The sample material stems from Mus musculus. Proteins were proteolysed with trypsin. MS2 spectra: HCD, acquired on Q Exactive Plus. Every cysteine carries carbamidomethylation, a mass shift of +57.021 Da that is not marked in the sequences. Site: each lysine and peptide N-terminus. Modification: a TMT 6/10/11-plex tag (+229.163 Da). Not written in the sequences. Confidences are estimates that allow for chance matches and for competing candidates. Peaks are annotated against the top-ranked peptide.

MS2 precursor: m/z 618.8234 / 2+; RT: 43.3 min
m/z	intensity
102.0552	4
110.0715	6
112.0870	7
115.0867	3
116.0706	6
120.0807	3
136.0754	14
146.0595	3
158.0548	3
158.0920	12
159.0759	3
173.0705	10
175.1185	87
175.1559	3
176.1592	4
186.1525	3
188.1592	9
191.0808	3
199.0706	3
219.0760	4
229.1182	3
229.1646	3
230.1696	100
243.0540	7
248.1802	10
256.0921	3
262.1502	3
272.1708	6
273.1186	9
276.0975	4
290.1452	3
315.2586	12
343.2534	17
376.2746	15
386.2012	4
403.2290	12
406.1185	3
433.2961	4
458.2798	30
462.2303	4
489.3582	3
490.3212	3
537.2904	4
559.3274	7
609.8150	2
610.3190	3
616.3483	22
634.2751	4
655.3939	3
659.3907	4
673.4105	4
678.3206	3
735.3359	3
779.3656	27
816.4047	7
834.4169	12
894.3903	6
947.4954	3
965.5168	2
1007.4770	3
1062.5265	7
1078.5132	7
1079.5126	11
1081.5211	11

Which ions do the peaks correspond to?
{"y1 +R": 175.12, "y2 +D": 290.15, "y3 +L": 403.23, "y5 +GW[+31.9898]": 678.32, "y6 +T": 779.37, "y7 +D": 894.39, "b1 +I": 343.25, "b2 +D": 458.28, "b3 +T": 559.33, "b4 +G": 616.35, "b5 +W[+31.9898]": 834.42, "b6 +L": 947.50, "b7 +D": 1062.53, "y1-NH3": 158.09, "y2-NH3": 273.12, "y3-NH3": 386.20, "b5-H2O": 816.40, "a1": 315.26, "parent-H2O++": 609.82, "int(TG)": 159.08, "int(LD)": 229.12, "int(GW[+31.9898])": 276.10, "imm R-NH3": 112.09, "tag ion": 230.17, "parent-H2O++ isotope": 610.32}

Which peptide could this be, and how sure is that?
1. IDTGW[+31.9898]LDR: 90%

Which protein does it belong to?
Acetyl-CoA carboxylase 1 (Acaca, Q5SWU9), residues 607 to 614.

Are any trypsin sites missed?
No site was missed.